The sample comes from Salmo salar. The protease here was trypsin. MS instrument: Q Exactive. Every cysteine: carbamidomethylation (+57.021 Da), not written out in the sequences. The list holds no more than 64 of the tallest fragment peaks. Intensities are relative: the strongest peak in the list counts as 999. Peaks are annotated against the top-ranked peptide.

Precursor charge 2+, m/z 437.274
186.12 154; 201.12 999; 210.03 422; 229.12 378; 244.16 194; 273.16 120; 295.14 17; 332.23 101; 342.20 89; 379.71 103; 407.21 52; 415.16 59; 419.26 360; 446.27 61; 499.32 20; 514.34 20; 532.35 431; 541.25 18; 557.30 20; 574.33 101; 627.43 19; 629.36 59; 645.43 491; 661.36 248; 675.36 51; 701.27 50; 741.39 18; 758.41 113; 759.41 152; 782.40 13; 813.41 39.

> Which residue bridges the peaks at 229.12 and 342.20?
Gap of 113.08 observed, consistent with residue mass 113.08 for leucine or isoleucine (L/I).

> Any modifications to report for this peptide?
Negative.

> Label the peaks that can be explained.
332.23 y3
419.26 y4
532.35 y5
645.43 y6
229.12 b2
342.20 b3
514.34 y5-H2O
201.12 a2
186.12 int(GK)
273.16 int(SGK)

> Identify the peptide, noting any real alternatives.
DLLLSGKK (very strong)

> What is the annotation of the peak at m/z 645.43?
The identity of the m/z 645.43 peak is y6: the last 6 residues (LLSGKK), charge 1+.

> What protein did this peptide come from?
Albumin 1 (alb1, P21848), residues 543 to 550 (other genes whose proteins hold it: 2).

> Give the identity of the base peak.
Ion a2 is the peak at m/z 201.12: the first 2 residues (DL), charge 1+, minus CO.

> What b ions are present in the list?
b2 and b3.